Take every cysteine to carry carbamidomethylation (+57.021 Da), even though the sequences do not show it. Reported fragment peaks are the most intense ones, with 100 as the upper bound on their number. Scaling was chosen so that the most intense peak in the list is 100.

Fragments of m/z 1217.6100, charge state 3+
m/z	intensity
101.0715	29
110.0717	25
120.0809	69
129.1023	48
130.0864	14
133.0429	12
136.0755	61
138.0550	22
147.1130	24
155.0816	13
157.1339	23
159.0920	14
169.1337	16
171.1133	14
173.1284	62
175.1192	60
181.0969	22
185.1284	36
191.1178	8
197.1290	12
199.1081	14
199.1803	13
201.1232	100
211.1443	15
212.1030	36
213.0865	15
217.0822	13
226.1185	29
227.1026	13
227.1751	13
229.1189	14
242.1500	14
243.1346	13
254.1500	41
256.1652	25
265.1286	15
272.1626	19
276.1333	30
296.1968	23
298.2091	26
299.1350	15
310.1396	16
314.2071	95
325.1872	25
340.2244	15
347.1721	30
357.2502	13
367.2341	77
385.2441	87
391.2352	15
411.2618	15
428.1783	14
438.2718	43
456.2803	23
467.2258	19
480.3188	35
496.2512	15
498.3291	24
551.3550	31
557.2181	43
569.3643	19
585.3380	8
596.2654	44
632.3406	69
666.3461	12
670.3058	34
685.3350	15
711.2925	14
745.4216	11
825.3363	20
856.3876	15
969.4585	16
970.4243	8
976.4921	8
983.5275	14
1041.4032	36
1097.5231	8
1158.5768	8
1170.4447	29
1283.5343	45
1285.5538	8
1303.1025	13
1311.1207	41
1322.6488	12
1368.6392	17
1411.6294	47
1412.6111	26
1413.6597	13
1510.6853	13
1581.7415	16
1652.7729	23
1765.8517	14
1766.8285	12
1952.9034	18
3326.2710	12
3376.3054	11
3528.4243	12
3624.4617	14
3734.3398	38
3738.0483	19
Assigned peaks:
  175.1192 y(1) +R
  467.2258 y(3) +YE
  596.2654 y(4) +E
  711.2925 y(5) +D
  825.3363 y(6) +N
  1041.4032 y(8) +SE
  1170.4447 y(9) +E
  1283.5343 y(10) +L
  1411.6294 y(11) +K
  1510.6853 y(12) +V
  1581.7415 y(13) +A
  1652.7729 y(14) +A
  1765.8517 y(15) +L
  1311.1207 y(22)^2
  201.1232 b(2) +SI
  314.2071 b(3) +L
  385.2441 b(4) +A
  498.3291 b(5) +L
  569.3643 b(6) +A
  296.1968 b(3)-H2O
  367.2341 b(4)-H2O
  480.3188 b(5)-H2O
  551.3550 b(6)-H2O
  173.1284 a(2)
  357.2502 a(4)
  157.1339 int. LA-CO
  171.1133 int. AV
  185.1284 int. LA
  199.1803 int. IL-CO
  212.1030 int. NP
  217.0822 int. SE
  227.1751 int. IL
  242.1500 int. AAV
  243.1346 int. EI
  256.1652 int. ALA
  276.1333 int. FQ
  299.1350 int. PNS
  347.1721 int. AFQ
  428.1783 int. PNSE
  557.2181 int. PNSEE
  670.3058 int. PNSEEI
  101.0715 immonium Q
  120.0809 immonium F
  136.0755 immonium Y
  159.0920 immonium W
ID: SILALAFQANPNSEEIWLAAVKLESENDEYER picked at isotope +1 (85%); alternatively SILALAFQAN[+0.9840]PNSEEIWLAAVKLESENDEYER (5%)
Modifications: none; Chemical formula: C162H249N41O55; Calculated mass: 3648.7948 Da; Backbone bonds with an ion: 19 of 31; Taxon: Homo sapiens; Residues whose order the peaks leave open: S1-I2, F7-N10, P11-W17, S25-E26, Y30-E31

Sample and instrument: The sample material stems from Homo sapiens. Experimental condition: strain: HUVEC (primary human umbilical vein endothelial cells); material: endothelial cells; treatment: interleukin 1-beta; extract: nuclear protein fraction; method: label-free DDA, Q Exactive. Proteolysis was carried out with trypsin. MS/MS fragmentation: HCD.